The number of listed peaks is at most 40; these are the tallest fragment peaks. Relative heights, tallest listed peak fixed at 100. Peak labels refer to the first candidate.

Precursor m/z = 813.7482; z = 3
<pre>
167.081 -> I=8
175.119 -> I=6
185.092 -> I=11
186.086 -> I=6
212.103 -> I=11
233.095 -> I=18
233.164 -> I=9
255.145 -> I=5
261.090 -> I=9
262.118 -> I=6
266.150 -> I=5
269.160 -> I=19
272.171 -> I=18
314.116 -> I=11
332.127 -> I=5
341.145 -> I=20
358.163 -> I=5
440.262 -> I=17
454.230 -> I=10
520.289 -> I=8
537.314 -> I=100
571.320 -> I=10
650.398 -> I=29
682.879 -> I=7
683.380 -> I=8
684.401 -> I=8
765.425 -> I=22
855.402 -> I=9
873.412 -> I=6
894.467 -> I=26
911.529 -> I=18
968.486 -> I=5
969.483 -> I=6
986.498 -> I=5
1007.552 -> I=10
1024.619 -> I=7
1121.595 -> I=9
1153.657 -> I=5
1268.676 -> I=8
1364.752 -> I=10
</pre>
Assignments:
| m/z | ion |
|---|---|
| 175.119 | y_1 +R |
| 272.171 | y_2 +P |
| 440.262 | y_4 +PA |
| 537.314 | y_5 +P |
| 269.160 | y_5++ |
| 650.398 | y_6 +I |
| 765.425 | y_7 +D |
| 894.467 | y_8 +E |
| 1007.552 | y_9 +L |
| 1121.595 | y_10 +N |
| 261.090 | b_2 +EM |
| 332.127 | b_3 +A |
| 873.412 | b_8 |
| 986.498 | b_9 +L |
| 255.145 | y_2-NH3 |
| 520.289 | y_5-NH3 |
| 314.116 | b_3-H2O |
| 855.402 | b_8-H2O |
| 968.486 | b_9-H2O |
| 233.095 | a_2 |
| 186.086 | int(GQ) |
| 262.118 | int(FN) |
| 266.150 | int(PPA) |
| 358.163 | int(LED) |
Possible identities:
1. EMAADNKILGQFNLEDIPPAPR: confident, 99%
PTMs: none | Calculated mass: 2438.2264 Da | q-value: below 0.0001 | From protein: Chaperone protein DnaK (dnaK, Q5LWJ6) | Position in protein: 441-462 | Measured neutral mass: 2438.223 Da

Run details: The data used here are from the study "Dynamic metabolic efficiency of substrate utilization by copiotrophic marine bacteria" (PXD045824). Species listed for the study: Alteromonas macleodii and Ruegeria pomeroyi DSS-3. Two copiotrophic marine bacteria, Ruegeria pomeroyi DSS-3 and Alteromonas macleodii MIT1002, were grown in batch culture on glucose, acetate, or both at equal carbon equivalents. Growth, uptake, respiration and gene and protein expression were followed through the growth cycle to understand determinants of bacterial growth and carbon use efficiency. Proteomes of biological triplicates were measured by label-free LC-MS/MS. Sample details: strain: DSS-3; material: cells; medium: glucose + acetate. Digestion was done with trypsin. The experiment used Orbitrap Fusion as its mass spectrometer.